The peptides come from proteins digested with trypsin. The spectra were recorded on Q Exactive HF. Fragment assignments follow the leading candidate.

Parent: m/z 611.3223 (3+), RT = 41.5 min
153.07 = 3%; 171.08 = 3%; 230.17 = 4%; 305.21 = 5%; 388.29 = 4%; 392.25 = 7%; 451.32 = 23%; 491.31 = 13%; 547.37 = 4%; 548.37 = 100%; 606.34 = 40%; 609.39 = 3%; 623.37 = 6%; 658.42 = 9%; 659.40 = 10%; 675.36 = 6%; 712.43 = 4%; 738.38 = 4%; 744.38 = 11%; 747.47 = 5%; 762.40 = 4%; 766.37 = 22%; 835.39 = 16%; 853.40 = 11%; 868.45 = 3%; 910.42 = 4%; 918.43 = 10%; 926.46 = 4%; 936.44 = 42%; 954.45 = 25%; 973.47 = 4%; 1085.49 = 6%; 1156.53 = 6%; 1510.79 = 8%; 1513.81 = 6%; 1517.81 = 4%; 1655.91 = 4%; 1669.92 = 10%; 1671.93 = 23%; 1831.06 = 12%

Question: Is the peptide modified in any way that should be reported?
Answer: Yes. Modification(s): a TMTpro tag on the N-terminus, deamidation on N3, carbamidomethylation on C4 and a TMTpro tag on K11.

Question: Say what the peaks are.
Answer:
y1+ +K(+304.21): 451.32
y2+ +P: 548.37
y4+ +AQ: 747.47
b1+ +(+304.21)-S: 392.25
b2+ +V: 491.31
b3+ +N(+0.98): 606.34
b4+ +C(+57.02): 766.37
b5+ +S: 853.40
b6+ +T: 954.45
b7+ +M: 1085.49
b8+ +A: 1156.53
y3-H2O+: 658.42
y3-NH3+: 659.40
b5-H2O+: 835.39
b6-H2O+: 936.44
a4+: 738.38
a6+: 926.46
intact tag: 305.21

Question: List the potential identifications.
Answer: (+304.21)-SVN(+0.98)C(+57.02)STMAQPK(+304.21) (0.99)

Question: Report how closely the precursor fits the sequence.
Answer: The expected m/z is 611.3228, making the error -0.8 ppm.

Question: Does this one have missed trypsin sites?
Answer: Zero.

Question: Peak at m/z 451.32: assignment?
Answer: The signal at m/z 451.32 is annotated y1+: the last residue (K), charge 1+.

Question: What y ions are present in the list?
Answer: y1, y2 and y4.